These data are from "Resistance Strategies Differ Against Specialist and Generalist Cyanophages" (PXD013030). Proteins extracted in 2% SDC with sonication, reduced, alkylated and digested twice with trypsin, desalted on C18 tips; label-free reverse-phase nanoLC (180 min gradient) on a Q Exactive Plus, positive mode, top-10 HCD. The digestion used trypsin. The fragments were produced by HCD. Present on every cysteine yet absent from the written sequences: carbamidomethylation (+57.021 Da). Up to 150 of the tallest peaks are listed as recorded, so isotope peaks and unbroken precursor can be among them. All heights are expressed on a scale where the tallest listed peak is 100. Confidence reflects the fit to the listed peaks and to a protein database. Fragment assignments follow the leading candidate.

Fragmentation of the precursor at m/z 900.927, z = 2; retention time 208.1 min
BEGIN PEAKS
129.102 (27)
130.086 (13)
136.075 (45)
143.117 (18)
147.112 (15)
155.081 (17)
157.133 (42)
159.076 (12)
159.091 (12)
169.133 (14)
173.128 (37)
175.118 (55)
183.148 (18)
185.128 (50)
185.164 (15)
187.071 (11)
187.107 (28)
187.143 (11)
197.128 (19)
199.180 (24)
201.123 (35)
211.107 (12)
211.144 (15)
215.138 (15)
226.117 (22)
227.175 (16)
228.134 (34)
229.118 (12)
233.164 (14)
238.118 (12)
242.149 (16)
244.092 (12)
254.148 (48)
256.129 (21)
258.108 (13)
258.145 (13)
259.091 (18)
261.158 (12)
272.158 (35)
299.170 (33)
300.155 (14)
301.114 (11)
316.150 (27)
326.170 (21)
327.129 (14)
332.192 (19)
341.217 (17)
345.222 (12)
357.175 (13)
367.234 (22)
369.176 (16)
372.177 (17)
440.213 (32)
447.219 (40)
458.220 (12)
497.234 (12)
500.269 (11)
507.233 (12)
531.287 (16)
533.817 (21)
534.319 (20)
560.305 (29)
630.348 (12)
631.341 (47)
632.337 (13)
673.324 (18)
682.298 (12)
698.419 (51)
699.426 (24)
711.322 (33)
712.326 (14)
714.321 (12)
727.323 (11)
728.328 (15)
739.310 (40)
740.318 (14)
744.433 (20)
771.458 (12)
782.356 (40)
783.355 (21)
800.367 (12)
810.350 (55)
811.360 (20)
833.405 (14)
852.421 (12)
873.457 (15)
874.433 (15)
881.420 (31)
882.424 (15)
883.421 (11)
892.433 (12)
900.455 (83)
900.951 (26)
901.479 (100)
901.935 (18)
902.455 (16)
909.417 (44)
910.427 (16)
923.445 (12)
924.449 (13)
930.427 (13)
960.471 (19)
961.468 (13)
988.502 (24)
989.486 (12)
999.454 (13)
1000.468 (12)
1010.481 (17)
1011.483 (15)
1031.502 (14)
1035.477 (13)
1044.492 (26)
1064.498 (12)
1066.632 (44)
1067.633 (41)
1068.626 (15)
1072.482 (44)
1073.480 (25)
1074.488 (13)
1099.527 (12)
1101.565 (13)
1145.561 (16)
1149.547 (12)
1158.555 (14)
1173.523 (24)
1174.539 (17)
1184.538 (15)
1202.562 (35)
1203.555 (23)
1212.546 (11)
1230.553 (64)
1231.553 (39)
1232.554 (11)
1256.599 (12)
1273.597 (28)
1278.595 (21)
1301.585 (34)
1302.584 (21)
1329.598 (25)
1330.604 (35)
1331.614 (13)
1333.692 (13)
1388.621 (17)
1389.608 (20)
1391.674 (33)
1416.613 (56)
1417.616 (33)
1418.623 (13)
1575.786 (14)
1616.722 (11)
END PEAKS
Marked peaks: no ion series assigned
Candidate: none found